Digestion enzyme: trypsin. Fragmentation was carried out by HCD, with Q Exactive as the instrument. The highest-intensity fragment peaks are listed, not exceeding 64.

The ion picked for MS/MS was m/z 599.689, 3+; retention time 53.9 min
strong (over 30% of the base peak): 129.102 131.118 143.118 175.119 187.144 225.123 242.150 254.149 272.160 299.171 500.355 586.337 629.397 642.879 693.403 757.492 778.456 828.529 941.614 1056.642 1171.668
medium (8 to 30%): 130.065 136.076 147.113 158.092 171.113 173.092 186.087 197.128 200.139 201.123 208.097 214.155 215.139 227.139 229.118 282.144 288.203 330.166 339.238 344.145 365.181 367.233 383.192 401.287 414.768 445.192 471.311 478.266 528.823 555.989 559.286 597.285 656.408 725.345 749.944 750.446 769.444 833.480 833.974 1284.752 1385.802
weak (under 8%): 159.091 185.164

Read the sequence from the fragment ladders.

The precursor m/z of 599.689 at charge 3+ translates to a neutral mass of 1796.045 Da.

y series, C-terminal end first, starting from the mass of water plus a proton (19.018):
y1 175.119: +156.101 = R
y2 288.203: +113.084 = L/I
y3 401.287: +113.084 = L/I
y4 500.355: +99.068 = V
y5 629.397: +129.042 = E
y6 757.492: +128.095 = K
y7 828.529: +71.037 = A
y8 941.614: +113.085 = L/I
y9 1056.642: +115.028 = D
y10 1171.668: +115.026 = D
y11 1284.752: +113.084 = L/I
y12 1385.802: +101.050 = T
Final y -> MH+: 411.25 = an unassigned stretch

For the b series, read from the N-terminus and start from a proton (1.007):
b2 242.150: +241.143 = a gap (could be L/I + Q, in either order)
b3 299.171: +57.021 = G

The complement of y 1385.802 lies 113.09 from b 299.171: L/I

So far the sequence reads <gap 241.143>GLTLDDLAKEVLLR, with masses in place of the unread parts. L = Leu or Ile.

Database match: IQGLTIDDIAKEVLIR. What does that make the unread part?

The gap of 241.143 is IQ, calculated 241.143.
Calculated mass 1796.041 Da; observed 1796.045 Da.

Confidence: 99%
Assigned peaks: y1 at 175.12, y2 at 288.20, y3 at 401.29, y4 at 500.36, y5 at 629.40, y6 at 757.49, y7 at 828.53, y7++ at 414.77, y8 at 941.61, y8++ at 471.31, y9 at 1056.64, y9++ at 528.82, y10 at 1171.67, y10++ at 586.34, y11 at 1284.75, y11++ at 642.88, y12 at 1385.80, y12++ at 693.40, y13++ at 749.94, y14++ at 778.46, b2 at 242.15, b3 at 299.17, y1-NH3 at 158.09, y14-H2O++ at 769.44, y15-H2O++ at 833.48, y15-NH3++ at 833.97, b2-NH3 at 225.12, b3-NH3 at 282.14, a2 at 214.16, int(GL-CO) at 143.12, int(GL) at 171.11, int(QG) at 186.09, int(LT-CO) at 187.14, int(LT-H2O) at 197.13, int(AK) at 200.14, int(ID-CO) at 201.12, int(LT) at 215.14, int(ID) at 229.12, int(GLT-H2O) at 254.15, int(GLT) at 272.16, int(TID) at 330.17, int(IDD) at 344.15, int(TIDD) at 445.19, y13++ 13C at 750.45